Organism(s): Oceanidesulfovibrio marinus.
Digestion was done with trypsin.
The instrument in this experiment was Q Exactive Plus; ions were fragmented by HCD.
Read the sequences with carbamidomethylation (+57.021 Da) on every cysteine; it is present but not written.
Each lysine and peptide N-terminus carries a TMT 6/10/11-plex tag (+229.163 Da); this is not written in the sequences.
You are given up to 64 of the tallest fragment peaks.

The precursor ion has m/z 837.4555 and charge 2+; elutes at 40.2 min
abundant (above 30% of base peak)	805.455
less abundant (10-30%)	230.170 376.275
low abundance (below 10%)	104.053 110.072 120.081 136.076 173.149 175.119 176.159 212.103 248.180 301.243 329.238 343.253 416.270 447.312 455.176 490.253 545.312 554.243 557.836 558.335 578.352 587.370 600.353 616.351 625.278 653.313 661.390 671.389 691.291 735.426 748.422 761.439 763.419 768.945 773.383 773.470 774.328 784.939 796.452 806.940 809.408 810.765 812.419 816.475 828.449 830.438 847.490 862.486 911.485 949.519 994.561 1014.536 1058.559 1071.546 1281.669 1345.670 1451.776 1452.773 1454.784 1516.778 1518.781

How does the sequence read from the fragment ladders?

Precursor record: m/z 837.4555 | charge 2+ | neutral mass 1672.896 Da.

y series from the C-terminal end, starting value H2O + H+ (19.018):
y1 376.275: +357.257 = K(+229.16)
y2 447.312: +71.037 = A
y3 578.352: +131.040 = M
y5 812.419: +234.067 = a gap (could be M(+15.99) + S, in either order)
y6 911.485: +99.066 = V
y7 1058.559: +147.074 = F
y? 1345.670: +287.111 = a gap (could be T + W, in either order)
Remaining mass between the last y ion and MH+: 328.23 = V with the terminal +229.16

b ions in order from the N-terminus, measured from a proton (1.007):
b1 329.238: +328.231 = V with the terminal +229.16
b2 416.270: +87.032 = S
b3 545.312: +129.042 = E
b4 616.351: +71.039 = A
b5 763.419: +147.068 = F
b6 862.486: +99.067 = V
b7 949.519: +87.033 = S

Given the precursor mass, the b ion at 949.519 and the y ion at 578.352 break bonds that are 147.04 apart: M(+15.99)

The matched sequence, VSEAFVSM[Oxidation]MAK, has a theoretical mass of 1672.893 Da.

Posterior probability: 95%
Assigned peaks:
y1	376.275
y2	447.312
y3	578.352
y5	812.419
y6	911.485
y7	1058.559
y10	1345.670
b1	329.238
b2	416.270
b3	545.312
b4	616.351
b5	763.419
b6	862.486
b7	949.519
y4-CH4SO	661.390
y5-CH4SO	748.422
y6-CH4SO	847.490
y7-CH4SO	994.561
y10-CH4SO	1281.669
a1	301.243
a5	735.426
parent-CH4SO^2	805.455
parent-H2O^2	828.449
Imm-M	104.053
Imm-F	120.081
whole tag	230.170